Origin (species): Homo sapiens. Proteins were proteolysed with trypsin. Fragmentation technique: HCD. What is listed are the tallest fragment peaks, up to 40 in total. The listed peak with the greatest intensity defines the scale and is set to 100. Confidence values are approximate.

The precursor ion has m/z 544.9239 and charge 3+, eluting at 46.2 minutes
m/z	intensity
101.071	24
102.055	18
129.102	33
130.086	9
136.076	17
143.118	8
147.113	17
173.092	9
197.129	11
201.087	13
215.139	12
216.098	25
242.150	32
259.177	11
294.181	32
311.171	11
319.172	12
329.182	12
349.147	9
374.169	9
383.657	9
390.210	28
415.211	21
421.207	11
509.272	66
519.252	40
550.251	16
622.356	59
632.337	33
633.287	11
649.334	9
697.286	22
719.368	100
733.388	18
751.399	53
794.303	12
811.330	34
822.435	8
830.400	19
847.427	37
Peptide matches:
1) KYEEM[Oxidation]NAEISQFK 99%
Mods: oxidation on M5
Calculated mass: 1631.7501 Da
Precursor error: -0.2 ppm
Taxon: Homo sapiens
Neutral mass: 1631.750 Da
Marked peaks:
509.272,y(4)
622.356,y(5)
751.399,y(6)
811.330,b(6)
129.102,y(1)-H2O
294.181,y(2)
216.098,int SQ
101.071,immonium Q
697.286,b(5)
102.055,immonium E
733.388,y(6)-H2O
147.113,y(1)
136.076,immonium Y
550.251,b(4)
201.087,int AE
794.303,b(6)-NH3
329.182,int ISQ
311.171,int ISQ-H2O
633.287,b(5)-CH4SO
421.207,b(3)
130.086,y(1)-NH3
173.092,int AE-CO
349.147,b(5)(2+)
822.435,y(7)